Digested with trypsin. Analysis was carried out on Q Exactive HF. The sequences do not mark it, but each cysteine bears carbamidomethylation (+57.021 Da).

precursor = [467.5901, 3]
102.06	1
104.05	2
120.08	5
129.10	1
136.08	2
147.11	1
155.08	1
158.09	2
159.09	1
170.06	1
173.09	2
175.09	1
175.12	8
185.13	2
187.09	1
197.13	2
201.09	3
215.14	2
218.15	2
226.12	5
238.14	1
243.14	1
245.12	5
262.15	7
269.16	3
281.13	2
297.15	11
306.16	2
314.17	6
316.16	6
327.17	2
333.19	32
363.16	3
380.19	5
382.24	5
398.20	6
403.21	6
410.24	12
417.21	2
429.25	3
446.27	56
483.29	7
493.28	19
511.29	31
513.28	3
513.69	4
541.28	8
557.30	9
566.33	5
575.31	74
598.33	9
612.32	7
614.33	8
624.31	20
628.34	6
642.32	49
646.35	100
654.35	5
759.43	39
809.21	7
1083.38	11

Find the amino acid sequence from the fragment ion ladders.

Precursor: m/z 467.5901; charge: 3+; neutral mass: 1399.748 Da.

Start at 19.018 (water plus a proton) and follow the y series from the C-terminus:
y1 175.12: +156.10 = R
y2 262.15: +87.03 = S
y3 333.19: +71.04 = A
y4 446.27: +113.08 = L/I
y5 575.31: +129.04 = E
y6 646.35: +71.04 = A
y7 759.43: +113.08 = L/I
Last y ion to whole peptide (MH+): 641.33 = a stretch that the mass alone does not identify

b ions in order from the N-terminus, measured from a proton (1.007):
b(n) 327.17: +326.16 = a stretch that the mass alone does not identify
b(n) 398.20: +71.03 = A
b(n) 511.29: +113.09 = L/I
b(n) 642.32: +131.03 = M

So far the sequence reads [326.16]ALMLAELASR, with masses in place of the unread parts. Any L could be I.

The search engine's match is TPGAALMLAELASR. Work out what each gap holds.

TPGA accounts for the 326.16 gap (calc. 326.159).
Whole peptide: calculated 1399.749 Da, measured 1399.748.

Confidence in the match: high, 99%
Peak identities: 102.06 immonium E; 104.05 immonium M; 155.08 int(PG); 158.09 y1-17; 173.09 int(AE-28); 175.12 y1; 185.13 int(AL); 201.09 int(AE); 226.12 int(PGA); 245.12 y2-17; 262.15 y2; 297.15 int(PGAA); 314.17 int(LAE); 316.16 y3-17; 327.17 b4; 333.19 y3; 380.19 b5-18; 398.20 b5; 410.24 int(PGAAL); 429.25 y4-17; 446.27 y4; 483.29 a6; 493.28 b6-18; 511.29 b6; 541.28 int(PGAALM); 557.30 y5-18; 575.31 y5; 614.33 a7; 624.31 b7-18; 628.34 y6-18; 642.32 b7; 646.35 y6; 759.43 y7